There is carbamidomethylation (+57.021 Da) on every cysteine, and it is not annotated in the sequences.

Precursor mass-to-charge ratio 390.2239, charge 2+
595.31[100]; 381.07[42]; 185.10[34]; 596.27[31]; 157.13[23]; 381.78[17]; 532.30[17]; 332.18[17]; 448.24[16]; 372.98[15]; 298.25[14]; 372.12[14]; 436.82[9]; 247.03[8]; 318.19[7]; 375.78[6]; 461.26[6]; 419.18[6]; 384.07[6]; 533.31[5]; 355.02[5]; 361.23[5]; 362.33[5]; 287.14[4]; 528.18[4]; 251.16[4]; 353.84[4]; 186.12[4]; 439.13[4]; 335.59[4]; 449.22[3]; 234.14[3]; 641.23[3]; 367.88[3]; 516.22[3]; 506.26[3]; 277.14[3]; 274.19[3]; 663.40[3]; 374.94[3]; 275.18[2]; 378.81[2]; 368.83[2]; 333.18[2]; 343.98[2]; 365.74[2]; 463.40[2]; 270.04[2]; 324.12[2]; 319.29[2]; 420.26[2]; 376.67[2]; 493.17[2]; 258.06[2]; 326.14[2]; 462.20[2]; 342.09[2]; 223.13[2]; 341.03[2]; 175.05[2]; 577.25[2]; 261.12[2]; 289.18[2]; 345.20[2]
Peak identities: 274.19 y2; 361.23 y3; 448.24 y4; 595.31 y5; 298.25 y5++; 185.10 b2; 332.18 b3; 419.18 b4; 506.26 b5; 157.13 a2 or y1-H2O; 381.07 parent-H2O++; 420.26 b4 iso1; 449.22 y4 iso1; 596.27 y5 iso1
Assignment: ALFSSVR
Conf.: 99%
Elemental formula: C35H58N10O10
Monoisotopic mass: 778.4337 Da
Precursor mass error: -0.6 ppm
Explained intensity: 58%
Cleavages seen: 4 of 6
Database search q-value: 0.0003
From protein: Probable L,D-transpeptidase YnhG (ynhG, P76193)
Position in protein: 219-225
Protein's organism: Escherichia coli

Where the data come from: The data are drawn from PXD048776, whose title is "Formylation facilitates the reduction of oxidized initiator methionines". Taxonomy: Escherichia coli. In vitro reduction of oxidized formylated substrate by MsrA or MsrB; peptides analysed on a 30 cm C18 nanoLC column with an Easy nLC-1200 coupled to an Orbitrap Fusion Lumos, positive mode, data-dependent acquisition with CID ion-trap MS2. Digest: trypsin. These are CID spectra. Low-resolution MS/MS; allow 0.5 m/z on fragment masses.